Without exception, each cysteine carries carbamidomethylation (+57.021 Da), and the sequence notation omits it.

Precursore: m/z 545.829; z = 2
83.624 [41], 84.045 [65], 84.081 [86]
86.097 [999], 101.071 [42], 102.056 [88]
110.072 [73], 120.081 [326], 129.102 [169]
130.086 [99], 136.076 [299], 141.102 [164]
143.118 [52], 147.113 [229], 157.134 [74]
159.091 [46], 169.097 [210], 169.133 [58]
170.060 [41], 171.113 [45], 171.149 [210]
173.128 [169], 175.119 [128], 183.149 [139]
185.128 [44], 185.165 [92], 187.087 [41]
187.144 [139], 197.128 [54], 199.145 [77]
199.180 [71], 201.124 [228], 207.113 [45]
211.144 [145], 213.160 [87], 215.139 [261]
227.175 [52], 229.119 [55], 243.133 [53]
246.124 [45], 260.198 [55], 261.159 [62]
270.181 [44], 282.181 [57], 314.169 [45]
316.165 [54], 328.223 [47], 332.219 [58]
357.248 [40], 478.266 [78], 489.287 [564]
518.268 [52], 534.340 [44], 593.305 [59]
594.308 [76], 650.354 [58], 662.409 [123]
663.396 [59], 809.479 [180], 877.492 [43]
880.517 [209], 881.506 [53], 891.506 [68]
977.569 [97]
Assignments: 86.097 Imm-L/I; 489.287 y9(2+); 120.081 Imm-F; 215.139 internal-TL; 147.113 y1; 201.124 internal-LS; 169.097 internal-PA; 880.517 y8; 809.479 y7; 129.102 y1-H2O; 173.128 internal-LS-CO; 141.102 internal-PA-CO; 211.144 b2; 187.144 internal-TL-CO; 183.149 a2; 662.409 y6; 130.086 y1-NH3; 977.569 y9; 84.081 Imm-K-NH3; 282.181 b3; 260.198 y2; 197.128 internal-TL-H2O; 316.165 internal-PAF
Proposed peptide: LPAFTLSTLK
Probability correct: 99%
Backbone bonds with an ion: 6 of 9; From protein: Nicalin (PSYICH_LOCUS14632, A0A9P0DCQ7); Position in protein: 72-81; Observed mass: 1089.643 Da; Stretches of unproven order: T5-T8

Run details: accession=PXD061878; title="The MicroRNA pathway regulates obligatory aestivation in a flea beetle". The sample under study is from Psylliodes chrysocephalus. Sample details: material: whole body, adult females (pool of 4). Peptides were generated by digestion with trypsin. The mass spectrometer used was Q Exactive, with HCD as the fragmentation method.